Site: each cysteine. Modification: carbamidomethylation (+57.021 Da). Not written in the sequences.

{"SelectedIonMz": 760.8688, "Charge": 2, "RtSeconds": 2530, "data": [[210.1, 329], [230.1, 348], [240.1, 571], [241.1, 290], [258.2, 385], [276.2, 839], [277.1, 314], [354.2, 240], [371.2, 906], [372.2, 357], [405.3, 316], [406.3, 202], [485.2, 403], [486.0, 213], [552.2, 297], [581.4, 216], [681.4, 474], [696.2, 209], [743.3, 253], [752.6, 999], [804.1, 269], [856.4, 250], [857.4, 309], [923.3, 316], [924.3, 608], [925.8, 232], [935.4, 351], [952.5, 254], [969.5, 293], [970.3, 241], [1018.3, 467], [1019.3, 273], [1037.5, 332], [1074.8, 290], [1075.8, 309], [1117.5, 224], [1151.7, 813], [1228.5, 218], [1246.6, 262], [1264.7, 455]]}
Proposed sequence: CPLNLEELFEKE (prob. 0.99)
Elemental formula: C67H105N15O23S; Mass error: +0.1 ppm; Cleavages seen: 8 of 11; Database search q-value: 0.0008; Protein's organism: Caenorhabditis elegans; Measured neutral mass: 1519.723 Da; Order not fixed by the main ion series: C1-P2, K11-E12
Peak identities: [(371.2, "b3"), (276.2, "y2"), (240.1, "b2-18"), (485.2, "b4"), (258.2, "b2"), (230.1, "a2"), (923.3, "y7"), (405.3, "y3"), (552.2, "y4"), (969.5, "b8"), (1246.6, "y10-17"), (952.5, "b8-17"), (856.4, "b7"), (1228.5, "b10-17"), (581.4, "b5-17")]

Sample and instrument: The sample originates from Caenorhabditis elegans. The study profiles the amyloid proteome of Caenorhabditis elegans, comparing wild-type (N2) worms with an mstr strain. Amyloids were enriched from young adult worms and analysed by bottom-up proteomics. Experimental condition: strain: N2; genotype: wild type; material: whole worms; time: young adult; extract: amyloid enrichment (water-recovered, NaCl-precipitated insoluble fraction). The proteins had been digested by trypsin. Setup: Orbitrap Fusion Lumos, HCD. The fragment scans are low resolution (about ±0.5 m/z).